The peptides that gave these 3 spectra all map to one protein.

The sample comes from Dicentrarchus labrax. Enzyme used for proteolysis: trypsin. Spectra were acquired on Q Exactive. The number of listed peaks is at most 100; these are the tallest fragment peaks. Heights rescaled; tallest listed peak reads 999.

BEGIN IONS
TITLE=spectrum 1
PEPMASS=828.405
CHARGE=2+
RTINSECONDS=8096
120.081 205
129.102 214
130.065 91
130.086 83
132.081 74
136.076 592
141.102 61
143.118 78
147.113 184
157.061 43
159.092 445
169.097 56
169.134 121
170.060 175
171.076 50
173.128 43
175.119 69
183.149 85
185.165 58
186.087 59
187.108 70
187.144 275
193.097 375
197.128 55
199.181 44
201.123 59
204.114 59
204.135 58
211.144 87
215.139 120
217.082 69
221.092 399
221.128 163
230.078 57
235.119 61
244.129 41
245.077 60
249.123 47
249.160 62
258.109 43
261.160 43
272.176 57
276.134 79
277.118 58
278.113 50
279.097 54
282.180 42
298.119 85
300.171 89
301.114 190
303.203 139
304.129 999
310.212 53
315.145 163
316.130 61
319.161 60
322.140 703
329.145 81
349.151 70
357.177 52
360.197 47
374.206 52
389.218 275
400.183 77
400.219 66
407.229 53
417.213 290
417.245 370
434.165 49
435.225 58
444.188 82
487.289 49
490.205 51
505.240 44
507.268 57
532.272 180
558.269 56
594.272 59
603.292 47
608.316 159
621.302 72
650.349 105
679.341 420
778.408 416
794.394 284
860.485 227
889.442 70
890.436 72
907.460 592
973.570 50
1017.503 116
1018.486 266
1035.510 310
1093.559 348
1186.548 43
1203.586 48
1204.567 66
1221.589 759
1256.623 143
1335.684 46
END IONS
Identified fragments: [(120.08, "imm(F)"), (129.10, "y1-H2O"), (130.09, "y1-NH3"), (136.08, "imm(Y)"), (147.11, "y1"), (159.09, "imm(W)"), (187.14, "TI-CO internal"), (193.10, "a2"), (197.13, "TI-H2O internal"), (215.14, "TI internal"), (221.09, "b2"), (230.08, "DN internal"), (258.11, "QE internal"), (272.18, "IW-CO internal"), (300.17, "IW internal"), (303.20, "y3"), (304.13, "b3-H2O"), (315.15, "WQ internal"), (322.14, "b3"), (357.18, "QEV internal"), (400.22, "y4-NH3"), (407.23, "a4"), (417.21, "b4-H2O"), (417.25, "y4"), (434.17, "FDNG internal"), (435.23, "b4"), (444.19, "WQE internal"), (532.27, "y5"), (603.29, "b5-H2O"), (621.30, "b5"), (679.34, "y6"), (778.41, "y7"), (889.44, "y8-H2O"), (1017.50, "y9-H2O"), (1018.49, "y9-NH3"), (1035.51, "y9"), (1203.59, "y10-H2O"), (1204.57, "y10-NH3"), (1221.59, "y10")]
Likeliest peptide: GYTIWQEVFDNGVK, high, 99%

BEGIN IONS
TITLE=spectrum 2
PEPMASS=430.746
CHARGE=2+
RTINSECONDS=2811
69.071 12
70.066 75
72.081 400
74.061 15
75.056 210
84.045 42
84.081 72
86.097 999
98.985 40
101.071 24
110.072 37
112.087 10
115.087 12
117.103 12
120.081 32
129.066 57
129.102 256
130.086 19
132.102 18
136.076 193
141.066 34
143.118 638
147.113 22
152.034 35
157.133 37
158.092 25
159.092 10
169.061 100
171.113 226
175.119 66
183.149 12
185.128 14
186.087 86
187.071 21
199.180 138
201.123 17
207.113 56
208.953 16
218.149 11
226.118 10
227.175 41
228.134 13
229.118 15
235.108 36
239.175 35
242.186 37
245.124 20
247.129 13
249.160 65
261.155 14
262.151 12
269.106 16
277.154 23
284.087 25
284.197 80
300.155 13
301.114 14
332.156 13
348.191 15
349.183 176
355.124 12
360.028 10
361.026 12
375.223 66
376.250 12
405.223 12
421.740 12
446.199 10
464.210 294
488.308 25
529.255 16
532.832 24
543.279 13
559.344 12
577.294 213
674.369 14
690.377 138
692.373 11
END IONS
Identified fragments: [(86.10, "imm(L/I)"), (112.09, "imm(R-NH3)"), (143.12, "a2"), (158.09, "y1-NH3"), (171.11, "b2"), (175.12, "y1"), (199.18, "IL-CO internal"), (201.12, "LD-CO internal"), (227.18, "IL internal"), (229.12, "LD internal"), (245.12, "y2-NH3"), (262.15, "y2"), (284.20, "b3"), (332.16, "y3-NH3"), (349.18, "y3"), (421.74, "parent-H2O++"), (446.20, "y4-H2O"), (464.21, "y4"), (577.29, "y5"), (690.38, "y6")]
Likeliest peptide: GILLDSSR, high, 99%

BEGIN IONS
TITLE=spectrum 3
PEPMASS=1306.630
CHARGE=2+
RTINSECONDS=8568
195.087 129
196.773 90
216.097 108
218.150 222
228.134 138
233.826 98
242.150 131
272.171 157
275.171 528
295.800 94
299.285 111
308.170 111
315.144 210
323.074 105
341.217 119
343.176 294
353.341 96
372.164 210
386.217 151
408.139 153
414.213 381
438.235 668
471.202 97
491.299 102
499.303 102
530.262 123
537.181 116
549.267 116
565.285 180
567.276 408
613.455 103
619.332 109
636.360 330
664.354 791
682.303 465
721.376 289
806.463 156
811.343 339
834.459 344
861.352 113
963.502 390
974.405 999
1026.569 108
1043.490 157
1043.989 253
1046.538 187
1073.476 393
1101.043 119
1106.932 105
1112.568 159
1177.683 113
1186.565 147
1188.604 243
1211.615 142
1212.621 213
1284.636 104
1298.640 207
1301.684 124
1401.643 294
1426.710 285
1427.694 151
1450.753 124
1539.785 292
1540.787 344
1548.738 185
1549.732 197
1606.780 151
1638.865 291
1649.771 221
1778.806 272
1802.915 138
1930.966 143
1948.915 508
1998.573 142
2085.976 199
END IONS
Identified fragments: [(195.09, "HG internal"), (216.10, "SQ internal"), (218.15, "y2"), (242.15, "QL internal"), (275.17, "y3"), (308.17, "LHG internal"), (315.14, "WGA internal"), (341.22, "QLV internal"), (343.18, "b3"), (386.22, "a4"), (408.14, "YED internal"), (414.21, "b4"), (438.24, "y4"), (537.18, "YEDE internal"), (549.27, "y5-H2O"), (567.28, "y5"), (636.36, "a6"), (664.35, "b6"), (682.30, "y6"), (721.38, "b7"), (806.46, "a8"), (811.34, "y7"), (834.46, "b8"), (963.50, "b9"), (974.41, "y8"), (1043.49, "y18++"), (1043.99, "y18++ isotope"), (1046.54, "b10-H2O"), (1073.48, "y9"), (1186.57, "y10"), (1211.62, "b11"), (1298.64, "b12"), (1401.64, "y12"), (1426.71, "b13"), (1539.79, "b14"), (1540.79, "b14 isotope"), (1638.87, "b15"), (1649.77, "y14"), (1778.81, "y15"), (1930.97, "b17"), (1948.92, "y17"), (2085.98, "y18")]
Likeliest peptide: VWGALHGLETFSQLVYEDEYGAK, fairly high, 90%

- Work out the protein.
  Beta-hexosaminidase (hexb, A0A8P4KP05).

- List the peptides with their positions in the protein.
  VWGALHGLETFSQLVYEDEYGAK (164-186), GILLDSSR (203-210), GYTIWQEVFDNGVK (401-414).

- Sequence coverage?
  covered=45; length=560 residues; coverage=8%